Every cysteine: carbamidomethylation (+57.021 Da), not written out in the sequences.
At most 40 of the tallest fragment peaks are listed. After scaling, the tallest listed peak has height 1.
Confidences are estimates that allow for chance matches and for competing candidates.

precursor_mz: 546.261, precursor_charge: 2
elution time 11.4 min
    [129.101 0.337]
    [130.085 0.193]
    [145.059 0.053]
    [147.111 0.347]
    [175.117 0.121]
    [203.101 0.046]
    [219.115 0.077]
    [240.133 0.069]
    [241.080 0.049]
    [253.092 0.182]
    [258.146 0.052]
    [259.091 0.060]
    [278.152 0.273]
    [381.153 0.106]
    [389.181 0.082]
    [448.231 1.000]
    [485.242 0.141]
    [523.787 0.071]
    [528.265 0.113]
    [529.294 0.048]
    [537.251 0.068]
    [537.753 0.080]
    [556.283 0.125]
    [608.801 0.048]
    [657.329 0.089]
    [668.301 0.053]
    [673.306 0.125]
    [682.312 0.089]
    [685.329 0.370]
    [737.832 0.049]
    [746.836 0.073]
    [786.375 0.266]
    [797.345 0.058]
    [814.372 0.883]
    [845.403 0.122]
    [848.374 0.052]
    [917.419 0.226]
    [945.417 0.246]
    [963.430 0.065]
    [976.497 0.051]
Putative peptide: RAQEAEEMK (confidence 98%)
Molecular formula: C43H74N14O17S; Matched intensity: 60%; Bonds covered: 5 of 8; Protein's organism: Mus musculus; Neutral mass: 1090.507 Da
Marked peaks:
m/z 147.111: y1
m/z 278.152: y2
m/z 485.242: b4
m/z 556.283: b5
m/z 685.329: b6
m/z 814.372: b7
m/z 945.417: b8
m/z 129.101: y1-18
m/z 130.085: y1-17
m/z 389.181: y3-18
m/z 917.419: y8-18
m/z 668.301: b6-17
m/z 797.345: b7-17
m/z 657.329: a6
m/z 786.375: a7
m/z 537.251: parent-18^2
m/z 537.753: parent-17^2
m/z 241.080: int(EE-18)
m/z 259.091: int(EE)

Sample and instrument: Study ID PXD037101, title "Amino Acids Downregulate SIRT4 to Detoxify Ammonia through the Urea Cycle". Taxonomy: Mus musculus. Proteins were digested with trypsin. How were the spectra acquired? On Orbitrap Fusion Lumos, using HCD.